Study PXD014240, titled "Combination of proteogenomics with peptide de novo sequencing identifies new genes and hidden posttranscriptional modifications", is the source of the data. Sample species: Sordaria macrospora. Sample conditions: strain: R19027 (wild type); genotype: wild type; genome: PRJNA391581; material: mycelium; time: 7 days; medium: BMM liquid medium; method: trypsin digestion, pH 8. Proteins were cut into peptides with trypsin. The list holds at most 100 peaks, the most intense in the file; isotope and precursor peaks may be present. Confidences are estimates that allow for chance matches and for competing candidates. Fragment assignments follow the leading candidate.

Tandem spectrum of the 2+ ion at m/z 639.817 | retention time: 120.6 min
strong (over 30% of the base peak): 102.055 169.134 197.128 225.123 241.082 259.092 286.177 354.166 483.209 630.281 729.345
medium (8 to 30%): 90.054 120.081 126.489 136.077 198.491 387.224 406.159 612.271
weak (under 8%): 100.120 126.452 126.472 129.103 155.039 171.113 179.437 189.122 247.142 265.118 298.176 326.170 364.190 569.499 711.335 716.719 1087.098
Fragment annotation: 90.054: y1+ +A, 189.122: y2+ +V, 286.177: y3+ +P, 387.224: y4+ +T, 225.123: b2+ +(pyro)-EL, 354.166: b3+ +E, 483.209: b4+ +E, 630.281: b5+ +F, 729.345: b6+ +V, 171.113: y2-H2O+, 612.271: b5-H2O+, 711.335: b6-H2O+, 197.128: a2+, 326.170: a3+, 241.082: int. EE-H2O, 247.142: int. FV, 259.092: int. EE, 265.118: int. YT, 298.176: int. TPV, 406.159: int. EEF, 102.055: immonium E, 120.081: immonium F, 136.077: immonium Y
Rank 1: (pyro)-ELEEFVYTPVA 0.75